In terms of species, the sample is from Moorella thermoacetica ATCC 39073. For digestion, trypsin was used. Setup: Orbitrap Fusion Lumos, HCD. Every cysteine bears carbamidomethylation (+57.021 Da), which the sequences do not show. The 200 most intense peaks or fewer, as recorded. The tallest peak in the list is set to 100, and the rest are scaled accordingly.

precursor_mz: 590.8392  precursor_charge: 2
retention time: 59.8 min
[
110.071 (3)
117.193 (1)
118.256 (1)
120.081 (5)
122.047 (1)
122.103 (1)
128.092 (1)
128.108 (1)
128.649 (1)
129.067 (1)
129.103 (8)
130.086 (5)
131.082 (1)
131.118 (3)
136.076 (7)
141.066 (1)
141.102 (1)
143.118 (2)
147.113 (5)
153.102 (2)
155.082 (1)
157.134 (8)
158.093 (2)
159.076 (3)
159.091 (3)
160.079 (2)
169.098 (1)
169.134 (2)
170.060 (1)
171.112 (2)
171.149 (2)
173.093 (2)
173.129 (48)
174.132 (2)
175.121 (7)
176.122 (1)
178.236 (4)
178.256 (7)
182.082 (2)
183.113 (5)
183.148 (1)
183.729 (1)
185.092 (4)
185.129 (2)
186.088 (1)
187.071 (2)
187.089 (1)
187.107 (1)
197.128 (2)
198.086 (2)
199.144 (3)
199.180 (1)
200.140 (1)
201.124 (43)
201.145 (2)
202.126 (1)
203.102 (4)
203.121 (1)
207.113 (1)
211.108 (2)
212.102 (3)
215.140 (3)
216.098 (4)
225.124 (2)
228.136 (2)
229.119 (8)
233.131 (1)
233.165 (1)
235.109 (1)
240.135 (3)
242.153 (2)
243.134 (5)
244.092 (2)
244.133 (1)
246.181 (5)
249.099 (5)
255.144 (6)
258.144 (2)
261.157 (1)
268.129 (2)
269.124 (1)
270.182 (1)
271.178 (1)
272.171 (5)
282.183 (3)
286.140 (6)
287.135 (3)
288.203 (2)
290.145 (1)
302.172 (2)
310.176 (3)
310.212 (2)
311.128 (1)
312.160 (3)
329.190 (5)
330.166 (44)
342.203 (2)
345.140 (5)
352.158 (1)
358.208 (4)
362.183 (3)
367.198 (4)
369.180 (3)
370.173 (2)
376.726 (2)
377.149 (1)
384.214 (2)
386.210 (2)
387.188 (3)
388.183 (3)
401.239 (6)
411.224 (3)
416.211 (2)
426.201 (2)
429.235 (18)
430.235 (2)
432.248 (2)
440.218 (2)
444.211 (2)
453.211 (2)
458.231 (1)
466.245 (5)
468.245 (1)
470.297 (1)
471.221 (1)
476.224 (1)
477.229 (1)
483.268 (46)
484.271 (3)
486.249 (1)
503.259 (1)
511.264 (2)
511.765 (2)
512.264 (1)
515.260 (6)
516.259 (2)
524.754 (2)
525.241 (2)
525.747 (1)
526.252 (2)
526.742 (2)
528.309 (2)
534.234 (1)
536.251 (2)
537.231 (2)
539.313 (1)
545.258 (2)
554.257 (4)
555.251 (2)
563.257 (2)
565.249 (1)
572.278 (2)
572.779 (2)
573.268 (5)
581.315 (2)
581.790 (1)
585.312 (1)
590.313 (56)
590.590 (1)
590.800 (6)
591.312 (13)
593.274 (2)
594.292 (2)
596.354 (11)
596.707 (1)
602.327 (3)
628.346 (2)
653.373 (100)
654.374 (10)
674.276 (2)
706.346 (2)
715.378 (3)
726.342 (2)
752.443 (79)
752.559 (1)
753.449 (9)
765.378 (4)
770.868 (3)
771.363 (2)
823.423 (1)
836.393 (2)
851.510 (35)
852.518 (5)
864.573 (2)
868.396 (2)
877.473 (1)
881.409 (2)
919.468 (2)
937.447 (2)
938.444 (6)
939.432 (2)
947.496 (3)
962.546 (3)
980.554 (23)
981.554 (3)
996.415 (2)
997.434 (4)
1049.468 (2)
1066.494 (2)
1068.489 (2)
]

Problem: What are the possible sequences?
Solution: SLEVVGLPNPR
Chance of being right: 99%

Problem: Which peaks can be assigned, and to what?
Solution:
143.118: internal GL-CO
158.093: y1-NH3
171.112: internal GL
171.149: internal VV-CO
173.129: a2
174.132: a2 iso1
175.121: y1
176.122: y1 iso1
183.113: b2-H2O
199.144: internal VV
201.124: b2
202.126: b2 iso1
211.108: internal EV-H2O
212.102: internal PN
215.140: internal LE-CO
225.124: internal LE-H2O
229.119: internal EV
243.134: internal LE
255.144: y2-NH3
270.182: internal VGL
272.171: y2
302.172: a3
312.160: b3-H2O
330.166: b3
342.203: internal LEV
376.726: y7++
401.239: a4
411.224: b4-H2O
429.235: b4
430.235: b4 iso1
466.245: y4-NH3
483.268: y4
484.271: y4 iso1
596.354: y5
653.373: y6
654.374: y6 iso1
752.443: y7
753.449: y7 iso1
851.510: y8
852.518: y8 iso1
962.546: y9-H2O
980.554: y9
981.554: y9 iso1